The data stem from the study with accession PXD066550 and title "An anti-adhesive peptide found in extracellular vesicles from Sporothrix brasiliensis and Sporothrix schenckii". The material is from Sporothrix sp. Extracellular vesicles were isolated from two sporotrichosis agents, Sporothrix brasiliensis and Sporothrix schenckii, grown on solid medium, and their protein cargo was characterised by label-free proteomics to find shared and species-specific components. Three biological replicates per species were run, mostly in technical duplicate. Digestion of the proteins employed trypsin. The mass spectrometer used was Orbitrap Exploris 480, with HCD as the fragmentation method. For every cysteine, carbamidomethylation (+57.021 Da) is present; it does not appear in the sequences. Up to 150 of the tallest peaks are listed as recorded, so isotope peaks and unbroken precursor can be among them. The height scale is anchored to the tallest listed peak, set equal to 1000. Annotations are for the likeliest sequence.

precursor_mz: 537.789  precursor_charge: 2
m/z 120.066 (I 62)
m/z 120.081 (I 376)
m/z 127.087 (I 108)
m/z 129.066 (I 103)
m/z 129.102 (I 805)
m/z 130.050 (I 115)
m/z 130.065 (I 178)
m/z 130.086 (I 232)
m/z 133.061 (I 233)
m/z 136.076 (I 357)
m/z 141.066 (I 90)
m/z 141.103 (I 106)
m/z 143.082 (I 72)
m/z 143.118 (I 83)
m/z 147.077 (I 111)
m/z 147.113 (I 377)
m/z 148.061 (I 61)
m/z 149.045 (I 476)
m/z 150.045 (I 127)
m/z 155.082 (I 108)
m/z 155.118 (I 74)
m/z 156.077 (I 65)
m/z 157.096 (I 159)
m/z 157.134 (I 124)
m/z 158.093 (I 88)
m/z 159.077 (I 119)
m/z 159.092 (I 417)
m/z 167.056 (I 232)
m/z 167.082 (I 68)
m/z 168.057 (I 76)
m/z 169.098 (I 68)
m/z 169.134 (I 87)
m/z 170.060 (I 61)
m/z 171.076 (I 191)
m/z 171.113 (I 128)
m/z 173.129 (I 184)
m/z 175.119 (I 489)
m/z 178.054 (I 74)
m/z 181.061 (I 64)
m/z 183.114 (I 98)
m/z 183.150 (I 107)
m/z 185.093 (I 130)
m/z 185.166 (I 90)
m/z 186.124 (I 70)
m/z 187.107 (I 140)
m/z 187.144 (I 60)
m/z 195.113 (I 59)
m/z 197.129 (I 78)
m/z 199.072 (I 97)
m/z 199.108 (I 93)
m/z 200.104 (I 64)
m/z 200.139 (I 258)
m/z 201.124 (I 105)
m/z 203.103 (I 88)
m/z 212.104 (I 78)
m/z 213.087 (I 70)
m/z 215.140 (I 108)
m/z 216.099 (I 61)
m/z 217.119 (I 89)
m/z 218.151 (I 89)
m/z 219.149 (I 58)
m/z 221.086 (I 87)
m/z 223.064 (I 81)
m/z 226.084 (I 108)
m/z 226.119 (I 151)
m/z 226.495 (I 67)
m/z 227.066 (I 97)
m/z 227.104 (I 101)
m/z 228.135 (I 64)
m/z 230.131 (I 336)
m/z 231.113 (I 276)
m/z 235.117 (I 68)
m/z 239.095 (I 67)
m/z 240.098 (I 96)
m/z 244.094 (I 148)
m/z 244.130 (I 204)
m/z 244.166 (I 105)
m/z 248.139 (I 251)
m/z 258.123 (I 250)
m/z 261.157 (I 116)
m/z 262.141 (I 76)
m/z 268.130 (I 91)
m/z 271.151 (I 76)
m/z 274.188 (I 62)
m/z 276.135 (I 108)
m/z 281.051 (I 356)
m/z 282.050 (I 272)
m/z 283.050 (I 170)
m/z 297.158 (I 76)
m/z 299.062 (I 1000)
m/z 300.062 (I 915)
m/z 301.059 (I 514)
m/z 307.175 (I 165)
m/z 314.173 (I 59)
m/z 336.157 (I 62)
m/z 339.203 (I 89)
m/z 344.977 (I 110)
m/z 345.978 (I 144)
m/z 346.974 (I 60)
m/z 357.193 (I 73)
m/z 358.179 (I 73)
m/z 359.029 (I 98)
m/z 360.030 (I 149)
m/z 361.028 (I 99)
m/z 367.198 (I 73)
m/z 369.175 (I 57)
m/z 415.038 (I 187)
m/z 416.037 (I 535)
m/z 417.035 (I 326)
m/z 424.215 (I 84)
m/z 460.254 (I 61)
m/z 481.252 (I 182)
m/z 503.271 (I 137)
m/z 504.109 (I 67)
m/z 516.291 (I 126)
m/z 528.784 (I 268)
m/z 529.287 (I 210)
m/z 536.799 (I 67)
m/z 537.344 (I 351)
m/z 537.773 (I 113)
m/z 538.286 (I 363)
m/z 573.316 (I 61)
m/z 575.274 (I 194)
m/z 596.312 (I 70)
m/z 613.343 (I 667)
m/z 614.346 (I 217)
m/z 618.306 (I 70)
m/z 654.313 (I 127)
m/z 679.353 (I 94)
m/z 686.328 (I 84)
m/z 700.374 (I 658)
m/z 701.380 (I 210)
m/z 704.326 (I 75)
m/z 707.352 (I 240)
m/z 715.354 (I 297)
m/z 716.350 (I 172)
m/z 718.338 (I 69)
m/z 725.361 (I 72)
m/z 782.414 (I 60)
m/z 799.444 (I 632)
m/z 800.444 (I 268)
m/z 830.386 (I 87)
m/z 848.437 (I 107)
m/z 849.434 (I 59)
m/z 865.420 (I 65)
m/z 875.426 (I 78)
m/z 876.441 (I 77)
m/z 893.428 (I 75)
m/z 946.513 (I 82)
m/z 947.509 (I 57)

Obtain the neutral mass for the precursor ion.
M = (m/z − 1.00728) × 2 = 1073.563 Da.

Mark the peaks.
imm(F)	120.081
y1-17	158.093
y1	175.119
a2	248.139
b2-18	258.123
y2	274.188
b2	276.135
y5(2+)	307.175
b3-18	357.193
b3-17	358.179
y4	516.291
precursor-18(2+)	528.784
precursor-18(2+) iso1	529.287
y5-17	596.312
y5	613.343
y5 iso1	614.346
y6	700.374
y6 iso1	701.380
y7-17	782.414
y7	799.444
y7 iso1	800.444
y8	946.513
y8 iso1	947.509

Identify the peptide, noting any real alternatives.
1. QFVSPNQVR, firm, 99%

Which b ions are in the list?
b2.